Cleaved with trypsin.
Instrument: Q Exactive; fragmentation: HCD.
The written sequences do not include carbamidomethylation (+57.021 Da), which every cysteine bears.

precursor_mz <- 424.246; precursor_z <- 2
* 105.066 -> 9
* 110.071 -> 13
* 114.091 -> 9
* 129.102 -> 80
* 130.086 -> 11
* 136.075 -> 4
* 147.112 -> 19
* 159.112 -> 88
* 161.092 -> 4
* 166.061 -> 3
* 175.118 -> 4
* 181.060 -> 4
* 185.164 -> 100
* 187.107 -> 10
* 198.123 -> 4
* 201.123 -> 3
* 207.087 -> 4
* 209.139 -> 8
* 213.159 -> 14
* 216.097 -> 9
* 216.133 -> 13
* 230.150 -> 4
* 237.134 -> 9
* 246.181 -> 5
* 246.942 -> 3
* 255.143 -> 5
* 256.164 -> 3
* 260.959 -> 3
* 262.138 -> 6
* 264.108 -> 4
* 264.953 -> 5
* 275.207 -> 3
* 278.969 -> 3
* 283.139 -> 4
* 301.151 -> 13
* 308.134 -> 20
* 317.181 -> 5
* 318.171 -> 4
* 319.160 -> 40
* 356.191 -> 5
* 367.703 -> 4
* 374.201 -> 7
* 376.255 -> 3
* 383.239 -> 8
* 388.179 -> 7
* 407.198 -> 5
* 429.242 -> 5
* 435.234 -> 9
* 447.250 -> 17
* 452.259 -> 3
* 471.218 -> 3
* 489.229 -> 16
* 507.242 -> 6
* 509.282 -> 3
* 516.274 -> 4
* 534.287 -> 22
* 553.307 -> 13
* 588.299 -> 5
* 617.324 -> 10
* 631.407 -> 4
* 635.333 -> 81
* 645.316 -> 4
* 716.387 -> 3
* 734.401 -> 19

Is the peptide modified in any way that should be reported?
Modifications to report: none.

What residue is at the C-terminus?
K, that is, lysine.

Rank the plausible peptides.
LVTSKGDK - 99%

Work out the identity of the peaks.
147.112: y1
262.138: y2
319.160: y3
447.250: y4
534.287: y5
635.333: y6
318.171: y6++
734.401: y7
367.703: y7++
213.159: b2
129.102: y1-H2O
130.086: y1-NH3
301.151: y3-H2O
429.242: y4-H2O
516.274: y5-H2O
617.324: y6-H2O
716.387: y7-H2O
256.164: b5-H2O++
185.164: a2
198.123: internal SK-H2O
201.123: internal VT
216.133: internal SK
317.181: internal TSK
374.201: internal TSKG
388.179: internal SKGD

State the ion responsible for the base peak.
m/z 185.164 is due to a2, that is, the first 2 residues (LV), charge 1+, minus CO.